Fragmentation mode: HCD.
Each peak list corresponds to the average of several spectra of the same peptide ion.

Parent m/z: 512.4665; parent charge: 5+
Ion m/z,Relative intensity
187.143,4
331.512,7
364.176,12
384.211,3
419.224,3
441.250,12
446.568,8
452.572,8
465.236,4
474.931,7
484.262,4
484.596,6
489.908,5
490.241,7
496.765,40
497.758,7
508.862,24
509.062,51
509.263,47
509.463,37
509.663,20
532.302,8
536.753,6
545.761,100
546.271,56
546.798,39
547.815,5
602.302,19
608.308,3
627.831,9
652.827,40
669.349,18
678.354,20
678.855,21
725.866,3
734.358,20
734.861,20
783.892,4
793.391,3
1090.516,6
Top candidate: AKGQPREPQVYTLPPSREEM(ox)TK (0.55); alternatively AKGQPREPQVYTLP(ox)PSREEMTK (0.15); alternatively AKGQPREPQVYTLPP(ox)SREEMTK (0.15)
Localization is not certain.
Assigned peaks (best match): 331.512 [b9^3] | 364.176 [y9^3] | 384.211 [b7^2] | 452.572 [b12^3] | 489.908 [y12^3] | 490.241 [y12^3+i] | 496.765 [b9^2] | 508.862 [precursor-H2O^5] | 509.062 [precursor-NH3^5] | 509.263 [precursor-NH3^5+i] | 509.463 [precursor-NH3^5+2i] | 509.663 [precursor-NH3^5+3i] | 536.753 [y9-H2O^2] | 545.761 [y9^2] | 546.271 [y9^2+i] | 602.302 [y10^2] | 608.308 [internal-PREPQ] | 627.831 [b11^2] | 652.827 [y11^2] | 669.349 [b12-H2O^2] | 678.354 [b12^2] | 678.855 [b12^2+i] | 734.358 [y12^2] | 734.861 [y12^2+i] | 783.892 [y13^2] | 1090.516 [y9]